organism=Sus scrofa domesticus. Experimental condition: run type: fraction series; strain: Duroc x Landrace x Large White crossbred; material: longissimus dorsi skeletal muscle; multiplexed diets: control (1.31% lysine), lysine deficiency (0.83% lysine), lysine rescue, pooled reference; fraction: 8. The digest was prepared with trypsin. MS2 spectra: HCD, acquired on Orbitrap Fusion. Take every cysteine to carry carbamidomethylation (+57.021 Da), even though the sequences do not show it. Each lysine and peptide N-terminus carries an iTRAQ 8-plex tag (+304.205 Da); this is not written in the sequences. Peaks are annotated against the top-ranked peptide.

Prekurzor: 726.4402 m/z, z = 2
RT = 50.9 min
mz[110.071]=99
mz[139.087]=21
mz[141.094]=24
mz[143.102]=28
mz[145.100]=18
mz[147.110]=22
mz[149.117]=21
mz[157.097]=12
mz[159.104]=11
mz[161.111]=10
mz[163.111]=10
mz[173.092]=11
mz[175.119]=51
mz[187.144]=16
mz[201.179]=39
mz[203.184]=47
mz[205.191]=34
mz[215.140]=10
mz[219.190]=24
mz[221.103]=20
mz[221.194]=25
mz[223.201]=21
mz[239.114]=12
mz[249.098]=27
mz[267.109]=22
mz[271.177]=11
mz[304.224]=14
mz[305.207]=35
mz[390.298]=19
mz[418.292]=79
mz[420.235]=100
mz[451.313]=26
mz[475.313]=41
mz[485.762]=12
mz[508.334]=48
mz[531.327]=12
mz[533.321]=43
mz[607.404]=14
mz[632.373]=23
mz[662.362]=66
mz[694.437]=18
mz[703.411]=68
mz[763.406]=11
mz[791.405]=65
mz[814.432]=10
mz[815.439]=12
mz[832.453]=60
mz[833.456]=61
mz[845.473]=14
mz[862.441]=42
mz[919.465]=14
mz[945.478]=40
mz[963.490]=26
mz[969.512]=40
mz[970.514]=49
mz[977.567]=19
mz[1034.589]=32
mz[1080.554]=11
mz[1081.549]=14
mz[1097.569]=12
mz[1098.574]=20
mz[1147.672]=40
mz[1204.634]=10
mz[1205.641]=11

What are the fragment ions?
  305.207 whole tag
  390.298 a1
  418.292 b1
  451.313 y1
  475.313 b2
  508.334 y2
  607.404 y3
  694.437 y4
  845.473 b5
  977.567 y6
  1034.589 y7

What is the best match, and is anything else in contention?
LGPWSVGK [0.99]

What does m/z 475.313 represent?
The m/z 475.313 peak is b2, meaning the first 2 residues (LG), charge 1+.

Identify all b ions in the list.
b1, b2 and b5.

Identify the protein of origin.
Sarcalumenin (SRL, F1RK48), residues 430 to 437.